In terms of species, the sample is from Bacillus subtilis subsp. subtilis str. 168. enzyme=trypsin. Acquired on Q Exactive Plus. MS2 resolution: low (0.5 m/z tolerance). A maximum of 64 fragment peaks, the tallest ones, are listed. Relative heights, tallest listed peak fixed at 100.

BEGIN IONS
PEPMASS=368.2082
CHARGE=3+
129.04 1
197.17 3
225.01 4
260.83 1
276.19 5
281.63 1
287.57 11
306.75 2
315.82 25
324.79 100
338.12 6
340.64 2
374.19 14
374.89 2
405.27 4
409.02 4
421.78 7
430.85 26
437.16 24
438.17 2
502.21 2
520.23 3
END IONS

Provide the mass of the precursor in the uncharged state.
(m/z − 1.00728) × 3 = 1101.603 Da.

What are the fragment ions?
276.19,y2 +TR
405.27,y3 +E
520.23,y4 +D
324.79,y5++ +K
374.19,y6++ +V
430.85,y7++ +L
287.57,y7+++
502.21,y4-H2O
315.82,y5-H2O++
421.78,y7-H2O++
225.01,b2-H2O
338.12,b3-H2O
437.16,b4-H2O
438.17,b4-H2O 13C

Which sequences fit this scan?
EILVKDETR
Reliability: near certain

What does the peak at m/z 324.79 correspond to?
Identity of m/z 324.79: y5++ - the last 5 residues (KDETR), charge 2+.